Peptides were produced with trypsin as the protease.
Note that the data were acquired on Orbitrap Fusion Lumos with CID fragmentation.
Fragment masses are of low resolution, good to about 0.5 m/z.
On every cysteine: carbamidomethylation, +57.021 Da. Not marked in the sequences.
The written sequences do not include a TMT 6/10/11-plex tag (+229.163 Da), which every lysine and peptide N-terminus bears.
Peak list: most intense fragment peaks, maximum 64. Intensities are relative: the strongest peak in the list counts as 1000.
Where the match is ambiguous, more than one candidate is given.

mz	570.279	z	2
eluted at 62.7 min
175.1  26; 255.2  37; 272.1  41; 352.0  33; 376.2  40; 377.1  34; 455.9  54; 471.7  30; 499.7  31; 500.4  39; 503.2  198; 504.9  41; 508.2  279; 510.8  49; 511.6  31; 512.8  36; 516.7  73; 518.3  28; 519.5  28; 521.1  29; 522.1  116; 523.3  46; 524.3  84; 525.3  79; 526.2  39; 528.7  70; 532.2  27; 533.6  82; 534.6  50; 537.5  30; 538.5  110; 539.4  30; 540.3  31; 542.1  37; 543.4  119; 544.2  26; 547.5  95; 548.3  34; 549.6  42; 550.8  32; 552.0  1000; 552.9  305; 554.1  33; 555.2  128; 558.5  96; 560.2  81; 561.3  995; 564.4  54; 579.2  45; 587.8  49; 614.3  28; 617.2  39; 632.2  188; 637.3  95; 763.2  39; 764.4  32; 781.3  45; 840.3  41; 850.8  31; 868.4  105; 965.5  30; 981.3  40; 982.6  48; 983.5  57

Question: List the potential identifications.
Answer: YDESGSPR
Conf.: good, 95%

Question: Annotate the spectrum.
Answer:
y_1: 175.1
y_2: 272.1
y_5: 503.2
y_6: 632.2
b_2: 508.2
b_3: 637.3
b_5: 781.3
b_6: 868.4
b_7: 965.5
y_2-17: 255.2
y_6-18: 614.3
b_5-18: 763.2
parent-18^2: 561.3

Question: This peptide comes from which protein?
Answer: COP9 signalosome complex subunit 2 (Cops2, P61203), residues 265 to 272.